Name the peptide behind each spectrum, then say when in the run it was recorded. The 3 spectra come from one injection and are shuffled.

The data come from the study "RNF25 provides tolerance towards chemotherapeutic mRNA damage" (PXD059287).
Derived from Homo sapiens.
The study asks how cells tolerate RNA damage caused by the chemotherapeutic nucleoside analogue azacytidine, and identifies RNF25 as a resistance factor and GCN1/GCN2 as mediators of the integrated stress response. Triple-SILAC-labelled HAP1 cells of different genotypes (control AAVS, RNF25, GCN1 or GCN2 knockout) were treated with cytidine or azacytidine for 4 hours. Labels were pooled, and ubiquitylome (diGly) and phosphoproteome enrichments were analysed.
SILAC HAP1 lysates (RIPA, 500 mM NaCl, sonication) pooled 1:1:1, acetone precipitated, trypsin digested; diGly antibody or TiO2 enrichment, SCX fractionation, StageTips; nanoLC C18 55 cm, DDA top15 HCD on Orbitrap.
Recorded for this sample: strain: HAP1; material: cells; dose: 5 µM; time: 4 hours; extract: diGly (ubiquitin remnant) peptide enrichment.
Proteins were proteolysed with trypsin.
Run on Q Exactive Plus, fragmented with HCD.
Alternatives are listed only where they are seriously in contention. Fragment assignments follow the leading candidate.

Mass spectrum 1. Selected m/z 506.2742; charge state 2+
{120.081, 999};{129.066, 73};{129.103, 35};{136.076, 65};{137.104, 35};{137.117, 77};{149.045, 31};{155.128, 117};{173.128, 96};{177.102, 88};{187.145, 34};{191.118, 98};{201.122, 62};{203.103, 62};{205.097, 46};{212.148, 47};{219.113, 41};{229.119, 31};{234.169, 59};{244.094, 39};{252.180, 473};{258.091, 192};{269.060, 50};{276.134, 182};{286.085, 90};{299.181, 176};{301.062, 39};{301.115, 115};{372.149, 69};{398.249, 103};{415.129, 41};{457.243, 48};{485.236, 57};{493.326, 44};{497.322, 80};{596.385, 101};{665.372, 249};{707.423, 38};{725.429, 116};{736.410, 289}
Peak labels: 155.128 [y1] | 252.180 [y2] | 493.326 [y4] | 665.372 [y6] | 736.410 [y7] | 129.066 [b2] | 276.134 [b3] | 137.117 [y1-H2O] | 234.169 [y2-H2O] | 177.102 [int(GF-CO)] | 191.118 [int(FA-CO)] | 205.097 [int(GF)] | 219.113 [int(FA)] | 244.094 [int(DQ)] | 301.115 [int(GDQ)] | 120.081 [F immonium]
Putative peptide: AGFAGDQIPK(+8.01)
Assignment confidence: near certain
RT: 37.4 min

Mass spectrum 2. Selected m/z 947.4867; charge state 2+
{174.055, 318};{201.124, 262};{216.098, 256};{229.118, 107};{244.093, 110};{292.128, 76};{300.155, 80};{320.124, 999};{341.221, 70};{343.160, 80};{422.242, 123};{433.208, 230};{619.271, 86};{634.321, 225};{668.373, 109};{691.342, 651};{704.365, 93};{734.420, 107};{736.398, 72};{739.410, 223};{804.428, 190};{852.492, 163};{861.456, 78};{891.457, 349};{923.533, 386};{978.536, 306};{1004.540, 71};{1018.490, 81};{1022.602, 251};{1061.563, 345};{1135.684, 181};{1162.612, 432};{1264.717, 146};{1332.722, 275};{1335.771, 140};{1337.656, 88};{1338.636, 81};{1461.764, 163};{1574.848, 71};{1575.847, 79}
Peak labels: 668.373 [y6] | 739.410 [y7] | 852.492 [y8] | 923.533 [y9] | 1022.602 [y10] | 1135.684 [y11] | 1264.717 [y12] | 1335.771 [y13] | 244.093 [b2] | 216.098 [a2]
Putative peptide: NEEDAAELVALAQAVNAR(+10.01)
Assignment confidence: near certain
RT: 74.7 min

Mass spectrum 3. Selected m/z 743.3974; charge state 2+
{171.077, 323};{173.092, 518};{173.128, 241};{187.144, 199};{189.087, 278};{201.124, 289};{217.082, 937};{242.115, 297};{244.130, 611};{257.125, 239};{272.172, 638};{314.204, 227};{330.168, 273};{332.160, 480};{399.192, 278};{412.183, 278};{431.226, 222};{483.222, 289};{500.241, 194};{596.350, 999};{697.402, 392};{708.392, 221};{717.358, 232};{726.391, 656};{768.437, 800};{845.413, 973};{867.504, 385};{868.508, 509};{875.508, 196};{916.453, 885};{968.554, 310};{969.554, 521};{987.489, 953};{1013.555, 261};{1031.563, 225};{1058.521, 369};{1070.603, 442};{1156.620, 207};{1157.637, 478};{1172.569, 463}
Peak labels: 596.350 [y6] | 697.402 [y7] | 768.437 [y8] | 867.504 [y9] | 968.554 [y10] | 1156.620 [y12] | 217.082 [b2] | 330.168 [b3] | 987.489 [b10] | 399.192 [b4-H2O] | 500.241 [b5-H2O] | 189.087 [a2]
Putative peptide: TDLSTTVATPSSGLK(+8.01)
Assignment confidence: near certain
RT: 42.8 min